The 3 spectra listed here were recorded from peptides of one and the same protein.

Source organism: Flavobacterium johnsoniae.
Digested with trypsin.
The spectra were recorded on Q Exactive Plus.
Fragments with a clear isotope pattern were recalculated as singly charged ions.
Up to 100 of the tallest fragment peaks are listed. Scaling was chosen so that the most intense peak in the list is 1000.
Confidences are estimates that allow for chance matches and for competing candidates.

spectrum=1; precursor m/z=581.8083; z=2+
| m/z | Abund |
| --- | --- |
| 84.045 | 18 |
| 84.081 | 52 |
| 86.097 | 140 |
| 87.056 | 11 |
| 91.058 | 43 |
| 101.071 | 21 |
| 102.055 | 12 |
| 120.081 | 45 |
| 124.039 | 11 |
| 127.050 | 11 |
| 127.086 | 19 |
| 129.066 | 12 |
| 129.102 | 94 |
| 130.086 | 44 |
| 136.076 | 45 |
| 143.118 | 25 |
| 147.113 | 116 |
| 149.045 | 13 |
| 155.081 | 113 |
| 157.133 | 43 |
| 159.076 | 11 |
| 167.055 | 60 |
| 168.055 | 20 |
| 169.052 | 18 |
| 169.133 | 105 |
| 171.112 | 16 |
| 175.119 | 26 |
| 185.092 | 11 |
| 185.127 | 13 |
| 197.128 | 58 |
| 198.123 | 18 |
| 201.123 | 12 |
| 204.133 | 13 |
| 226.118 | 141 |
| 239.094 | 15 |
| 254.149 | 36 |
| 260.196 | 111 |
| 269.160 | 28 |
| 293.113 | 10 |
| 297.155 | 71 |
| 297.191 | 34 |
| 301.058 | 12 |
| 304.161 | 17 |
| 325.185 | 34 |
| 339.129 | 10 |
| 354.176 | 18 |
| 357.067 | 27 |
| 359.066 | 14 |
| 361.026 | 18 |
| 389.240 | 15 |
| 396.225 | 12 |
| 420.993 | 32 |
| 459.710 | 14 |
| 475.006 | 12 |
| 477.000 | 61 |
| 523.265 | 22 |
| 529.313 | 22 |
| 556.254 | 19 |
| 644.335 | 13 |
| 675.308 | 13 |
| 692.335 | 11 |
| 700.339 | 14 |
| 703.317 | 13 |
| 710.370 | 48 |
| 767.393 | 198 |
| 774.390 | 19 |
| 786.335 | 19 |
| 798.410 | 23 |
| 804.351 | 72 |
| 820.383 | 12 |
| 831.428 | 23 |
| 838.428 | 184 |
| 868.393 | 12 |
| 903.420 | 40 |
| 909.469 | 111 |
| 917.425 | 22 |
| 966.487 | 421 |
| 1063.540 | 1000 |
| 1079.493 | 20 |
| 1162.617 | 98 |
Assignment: VPGAAGGTYEIK 0.99
Fragment annotation: {"84.045": "E-H2O immonium", "84.081": "K-NH3 immonium", "86.097": "L/I immonium", "101.071": "GA-CO internal", "102.055": "E immonium", "127.086": "PG-CO internal", "129.066": "GA internal", "129.102": "y1-H2O+", "130.086": "y1-NH3+", "136.076": "Y immonium", "147.113": "y1+", "155.081": "PG internal", "159.076": "GT internal", "169.133": "a2+", "197.128": "b2+", "226.118": "PGA internal", "254.149": "b3+", "260.196": "y2+", "293.113": "YE internal", "297.155": "PGAA internal", "297.191": "a4+", "325.185": "b4+", "354.176": "PGAAG internal", "389.240": "y3+", "396.225": "b5+", "523.265": "y11-H2O++", "710.370": "y6+", "767.393": "y7+", "838.428": "y8+", "903.420": "b10+", "909.469": "y9+", "966.487": "y10+", "1063.540": "y11+"}

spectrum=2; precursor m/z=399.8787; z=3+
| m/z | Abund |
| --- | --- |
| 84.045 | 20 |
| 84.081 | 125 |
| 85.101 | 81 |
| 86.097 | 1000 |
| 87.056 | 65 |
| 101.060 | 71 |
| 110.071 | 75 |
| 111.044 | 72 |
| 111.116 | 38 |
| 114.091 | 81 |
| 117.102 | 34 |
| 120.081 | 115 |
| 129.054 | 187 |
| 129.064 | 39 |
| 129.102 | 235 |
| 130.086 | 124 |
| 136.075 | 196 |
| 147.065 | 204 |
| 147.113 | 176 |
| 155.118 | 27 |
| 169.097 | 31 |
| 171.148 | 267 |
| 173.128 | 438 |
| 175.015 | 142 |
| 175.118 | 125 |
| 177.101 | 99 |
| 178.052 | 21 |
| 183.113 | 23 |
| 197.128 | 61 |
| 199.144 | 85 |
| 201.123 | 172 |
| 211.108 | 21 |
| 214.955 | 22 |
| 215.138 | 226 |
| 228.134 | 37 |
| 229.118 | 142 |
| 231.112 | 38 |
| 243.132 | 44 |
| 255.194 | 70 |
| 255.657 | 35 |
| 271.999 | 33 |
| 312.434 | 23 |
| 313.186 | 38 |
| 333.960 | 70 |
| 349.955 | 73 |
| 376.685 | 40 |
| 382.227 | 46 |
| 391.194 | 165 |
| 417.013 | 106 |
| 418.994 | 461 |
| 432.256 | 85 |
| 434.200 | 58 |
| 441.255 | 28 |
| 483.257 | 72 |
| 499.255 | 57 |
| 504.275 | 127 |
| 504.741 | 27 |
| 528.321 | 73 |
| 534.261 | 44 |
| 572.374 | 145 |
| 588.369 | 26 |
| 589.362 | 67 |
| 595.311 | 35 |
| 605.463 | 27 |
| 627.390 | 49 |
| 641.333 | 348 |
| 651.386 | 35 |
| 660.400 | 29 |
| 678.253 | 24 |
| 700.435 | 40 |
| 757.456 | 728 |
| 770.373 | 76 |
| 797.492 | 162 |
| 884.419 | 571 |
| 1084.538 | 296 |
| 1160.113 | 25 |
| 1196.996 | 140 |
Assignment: LSINEHISER 0.99
Fragment annotation: {"84.045": "E-H2O immonium", "86.097": "L/I immonium", "87.056": "N immonium", "110.071": "H immonium", "173.128": "a2+", "175.118": "y1+", "183.113": "b2-H2O+", "201.123": "b2+", "376.685": "y6-H2O++", "391.194": "y3+", "434.200": "y7-NH3++", "499.255": "y8++", "504.275": "y4+", "534.261": "y9-NH3++", "641.333": "y5+", "770.373": "y6+", "884.419": "y7+", "1084.538": "y9+"}

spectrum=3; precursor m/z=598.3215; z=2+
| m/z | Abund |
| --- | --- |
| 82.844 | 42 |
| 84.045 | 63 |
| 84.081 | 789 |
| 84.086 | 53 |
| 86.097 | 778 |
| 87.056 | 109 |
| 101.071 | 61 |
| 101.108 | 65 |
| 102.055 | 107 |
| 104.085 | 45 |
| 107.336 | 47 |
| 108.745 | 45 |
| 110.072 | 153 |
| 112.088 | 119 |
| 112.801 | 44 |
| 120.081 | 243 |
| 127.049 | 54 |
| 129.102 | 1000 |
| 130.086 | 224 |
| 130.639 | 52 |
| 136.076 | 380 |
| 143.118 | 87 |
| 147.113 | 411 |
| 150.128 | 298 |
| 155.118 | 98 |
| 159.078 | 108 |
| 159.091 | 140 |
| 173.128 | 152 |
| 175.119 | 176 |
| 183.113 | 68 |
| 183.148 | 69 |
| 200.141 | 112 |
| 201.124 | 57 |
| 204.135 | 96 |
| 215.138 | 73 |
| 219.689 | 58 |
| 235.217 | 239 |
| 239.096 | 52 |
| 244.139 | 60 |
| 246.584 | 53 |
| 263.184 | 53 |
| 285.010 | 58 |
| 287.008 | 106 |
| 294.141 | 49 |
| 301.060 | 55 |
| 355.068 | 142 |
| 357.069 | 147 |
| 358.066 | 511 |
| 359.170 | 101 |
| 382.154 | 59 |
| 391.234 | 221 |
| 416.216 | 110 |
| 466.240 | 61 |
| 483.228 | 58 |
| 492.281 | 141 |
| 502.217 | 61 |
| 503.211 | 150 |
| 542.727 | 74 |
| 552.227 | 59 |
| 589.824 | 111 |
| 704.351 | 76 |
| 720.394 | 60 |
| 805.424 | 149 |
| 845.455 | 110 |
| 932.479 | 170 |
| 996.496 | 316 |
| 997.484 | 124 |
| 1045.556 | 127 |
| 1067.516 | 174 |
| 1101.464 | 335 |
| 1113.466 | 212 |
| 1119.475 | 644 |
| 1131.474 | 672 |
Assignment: KAFELDTPFK 0.98
Fragment annotation: {"84.045": "E-H2O immonium", "84.081": "K-NH3 immonium", "86.097": "L/I immonium", "101.108": "a1+", "102.055": "E immonium", "120.081": "F immonium", "129.102": "y1-H2O+", "130.086": "y1-NH3+", "147.113": "y1+", "183.113": "b2-NH3+", "200.141": "b2+", "391.234": "y3+", "416.216": "y7-H2O++", "492.281": "y4+", "704.351": "b6+", "720.394": "y6+", "805.424": "b7+", "996.496": "y8+"}

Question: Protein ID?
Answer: Beta-glucosidase (SAMN05444388_104193, A0A1M5MJ24).

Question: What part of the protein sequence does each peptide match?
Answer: VPGAAGGTYEIK (105-116), LSINEHISER (244-253), KAFELDTPFK (801-810).

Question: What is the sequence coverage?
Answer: 32/814 residues (4%).